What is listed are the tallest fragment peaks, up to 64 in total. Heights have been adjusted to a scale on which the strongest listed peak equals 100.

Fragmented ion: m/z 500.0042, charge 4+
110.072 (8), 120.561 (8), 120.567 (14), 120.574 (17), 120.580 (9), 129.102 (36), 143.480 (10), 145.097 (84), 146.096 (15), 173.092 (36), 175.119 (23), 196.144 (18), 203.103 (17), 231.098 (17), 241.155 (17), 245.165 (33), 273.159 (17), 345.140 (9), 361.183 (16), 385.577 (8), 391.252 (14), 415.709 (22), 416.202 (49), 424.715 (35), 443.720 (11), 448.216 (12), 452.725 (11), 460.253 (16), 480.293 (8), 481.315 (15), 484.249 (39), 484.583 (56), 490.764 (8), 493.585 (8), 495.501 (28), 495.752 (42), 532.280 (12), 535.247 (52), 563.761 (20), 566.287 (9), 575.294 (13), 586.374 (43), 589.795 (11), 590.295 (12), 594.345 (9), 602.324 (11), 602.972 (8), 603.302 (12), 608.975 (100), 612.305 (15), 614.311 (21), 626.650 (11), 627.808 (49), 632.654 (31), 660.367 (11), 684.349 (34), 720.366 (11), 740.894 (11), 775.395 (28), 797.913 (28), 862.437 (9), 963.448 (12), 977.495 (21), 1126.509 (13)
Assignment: TATENLIKYDQK[Carbamidomethyl]SSADR
How sure: good
Modifications: carbamidomethylation on K12
Theoretical neutral mass: 1995.9861 Da
Matched intensity: 60%
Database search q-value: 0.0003
Protein's organism: Caenorhabditis elegans
Residues the ladder does not order: A15-D16
Fragment ions: 145.097 (a_2) | 173.092 (b_2) | 175.119 (y_1) | 203.103 (internal-TE-CO) | 231.098 (internal-TE) | 345.140 (internal-TEN) | 361.183 (y_3) | 415.709 (y_7-H2O++) | 416.202 (y_7-NH3++) | 424.715 (y_7++) | 448.216 (y_4) | 495.501 (prec-H2O++++) | 495.752 (prec-NH3++++) | 532.280 (y_13+++) | 535.247 (y_5) | 563.761 (y_9++) | 566.287 (b_10-H2O++) | 575.294 (b_10++) | 608.975 (y_15+++) | 612.305 (b_6-H2O) | 627.808 (y_10++) | 632.654 (y_16+++) | 684.349 (y_11++) | 720.366 (y_6) | 740.894 (y_12++) | 775.395 (b_13++) | 797.913 (y_13++) | 862.437 (y_14++) | 963.448 (y_8) | 1126.509 (y_9)

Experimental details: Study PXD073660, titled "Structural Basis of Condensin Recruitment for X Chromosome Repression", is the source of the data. Sample organism: Caenorhabditis elegans. Sample details: treatment: BS3 cross-linking; dose: 0.5 mM BS3; extract: in-gel trypsin digest of cross-linked bands. Enzymatic digestion was performed using trypsin. For these measurements the instrument was Orbitrap Ascend.